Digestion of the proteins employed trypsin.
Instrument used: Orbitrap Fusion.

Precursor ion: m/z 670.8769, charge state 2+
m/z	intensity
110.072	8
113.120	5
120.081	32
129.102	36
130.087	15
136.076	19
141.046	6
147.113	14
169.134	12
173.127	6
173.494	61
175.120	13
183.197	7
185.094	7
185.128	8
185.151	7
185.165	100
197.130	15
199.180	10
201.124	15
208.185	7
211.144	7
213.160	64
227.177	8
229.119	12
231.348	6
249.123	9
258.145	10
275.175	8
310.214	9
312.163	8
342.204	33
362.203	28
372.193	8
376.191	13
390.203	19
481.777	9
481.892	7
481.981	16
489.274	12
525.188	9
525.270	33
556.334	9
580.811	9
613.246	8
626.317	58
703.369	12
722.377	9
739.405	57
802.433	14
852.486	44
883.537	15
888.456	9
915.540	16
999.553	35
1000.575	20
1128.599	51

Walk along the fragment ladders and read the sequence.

Precursor (2+) at m/z 670.8769: neutral mass 1339.739 Da.

y ladder, read from the C-terminal end, beginning with water plus a proton (19.018):
y1 147.113: +128.095 = K
y2 275.175: +128.062 = Q
y3 362.203: +87.028 = S
y4 525.270: +163.067 = Y
y5 626.317: +101.047 = T
y6 739.405: +113.088 = L/I
y7 852.486: +113.081 = L/I
y8 999.553: +147.067 = F
y9 1128.599: +129.046 = E
Last y ion to whole peptide (MH+): 212.15 = possibly L/I + V (order not shown)

From the N-terminus, the b series, with one proton (1.007) as its origin:
b2 213.160: +212.153 = possibly L/I + V (order not shown)
b3 342.204: +129.044 = E
b4 489.274: +147.070 = F

Partial sequence: <gap 212.153>EFLLTYSQK. Leu and Ile weigh the same, so both are written L.

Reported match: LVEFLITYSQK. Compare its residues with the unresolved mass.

- LV: calculated 212.152, observed 212.153
The whole peptide comes to 1339.739 Da, against 1339.739 measured.

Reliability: high, 99%
Peaks accounted for:
imm. F	120.081
y(1)-H2O+	129.102
y(1)-NH3+	130.087
imm. Y	136.076
y(1)+	147.113
a(2)+	185.165
int(LI-CO)	199.180
int(VE-CO)	201.124
b(2)+	213.160
int(LI)	227.177
int(VE)	229.119
y(2)-NH3+	258.145
y(2)+	275.175
b(3)+	342.204
y(3)+	362.203
int(EFL-H2O)	372.193
int(VEF)	376.191
int(EFL)	390.203
b(4)+	489.274
y(4)+	525.270
y(5)+	626.317
y(6)-NH3+	722.377
y(6)+	739.405
y(7)+	852.486
y(8)+	999.553
y(9)+	1128.599